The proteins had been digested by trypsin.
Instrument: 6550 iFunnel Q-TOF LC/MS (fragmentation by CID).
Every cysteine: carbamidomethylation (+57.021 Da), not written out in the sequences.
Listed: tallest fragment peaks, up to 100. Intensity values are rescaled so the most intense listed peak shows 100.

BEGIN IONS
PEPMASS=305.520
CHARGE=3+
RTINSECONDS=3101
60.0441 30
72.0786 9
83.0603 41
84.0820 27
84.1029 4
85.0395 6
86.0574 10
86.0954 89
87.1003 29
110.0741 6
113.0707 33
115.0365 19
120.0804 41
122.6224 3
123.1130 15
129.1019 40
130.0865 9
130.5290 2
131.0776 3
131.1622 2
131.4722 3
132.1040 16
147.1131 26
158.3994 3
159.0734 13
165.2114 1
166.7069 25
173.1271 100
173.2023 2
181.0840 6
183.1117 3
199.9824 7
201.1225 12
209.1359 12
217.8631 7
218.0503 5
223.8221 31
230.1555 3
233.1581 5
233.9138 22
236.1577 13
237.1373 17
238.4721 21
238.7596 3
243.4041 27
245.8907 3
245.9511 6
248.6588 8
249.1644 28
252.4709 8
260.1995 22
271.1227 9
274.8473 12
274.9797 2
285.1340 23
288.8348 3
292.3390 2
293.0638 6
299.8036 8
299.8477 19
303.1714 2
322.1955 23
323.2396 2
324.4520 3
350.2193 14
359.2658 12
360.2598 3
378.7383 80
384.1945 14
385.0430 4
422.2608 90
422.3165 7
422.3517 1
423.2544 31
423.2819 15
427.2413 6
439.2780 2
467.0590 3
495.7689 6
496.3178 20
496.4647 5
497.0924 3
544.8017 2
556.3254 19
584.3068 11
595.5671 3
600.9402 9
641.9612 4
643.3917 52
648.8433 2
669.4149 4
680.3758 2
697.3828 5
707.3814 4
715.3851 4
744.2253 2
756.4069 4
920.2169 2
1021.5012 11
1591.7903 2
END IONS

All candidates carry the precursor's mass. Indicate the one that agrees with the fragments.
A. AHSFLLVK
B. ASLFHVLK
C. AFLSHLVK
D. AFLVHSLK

Candidate B. Count of matched b and y ions: 3 for A, 9 for B, 4 for C and 3 for D.

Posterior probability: 0.99
Annotated peaks: 422.2608 = y7++; 86.0954 = imm L/I; 378.7383 = y6++; 643.3917 = y5+; 120.0804 = imm F; 129.1019 = y1-H2O+; 60.0441 = imm S; 84.0820 = imm K-NH3; 147.1131 = y1+; 322.1955 = y5++; 260.1995 = y2+; 496.3178 = y4+; 299.8477 = precursor-NH3+++; 350.2193 = HVL internal; 159.0734 = b2+; 359.2658 = y3+; 72.0786 = imm V; 130.0865 = y1-NH3+; 110.0741 = imm H